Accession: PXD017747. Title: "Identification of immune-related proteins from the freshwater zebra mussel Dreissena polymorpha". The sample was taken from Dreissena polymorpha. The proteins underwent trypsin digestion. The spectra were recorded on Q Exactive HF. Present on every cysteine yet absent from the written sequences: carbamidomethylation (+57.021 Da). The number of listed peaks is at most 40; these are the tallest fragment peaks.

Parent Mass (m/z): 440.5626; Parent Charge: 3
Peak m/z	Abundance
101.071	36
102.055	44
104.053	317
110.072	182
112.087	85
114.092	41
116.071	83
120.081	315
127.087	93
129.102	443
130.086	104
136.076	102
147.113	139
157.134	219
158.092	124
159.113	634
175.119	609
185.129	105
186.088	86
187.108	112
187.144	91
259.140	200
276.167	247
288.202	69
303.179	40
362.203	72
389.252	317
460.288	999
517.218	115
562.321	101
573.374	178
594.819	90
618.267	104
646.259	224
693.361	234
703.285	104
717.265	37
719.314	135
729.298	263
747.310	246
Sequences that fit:
- MNRDETIAITR: 0.99
Chemical formula: C53H94N18O19S | Theoretical neutral mass: 1318.6663 Da | Precursor error: -0.3 ppm | Explained intensity: 60% | Protein match: 2-oxoglutarate dehydrogenase E1 component/KDG C-terminal domain-containing protein (DPMN_024576, A0A9D4LPZ9) | Measured neutral mass: 1318.666 Da | Order not fixed by the main ion series: N2-D4
Annotated peaks:
175.12  y1 +R
276.17  y2 +T
389.25  y3 +I
460.29  y4 +A
573.37  y5 +I
594.82  y10^2+
517.22  b4
646.26  b5 +E
747.31  b6 +T
158.09  y1-17
259.14  y2-17
729.30  b6-18
618.27  a5
719.31  a6
157.13  int IA-28
185.13  int IA
102.06  immonium E
104.05  immonium M
112.09  immonium R-17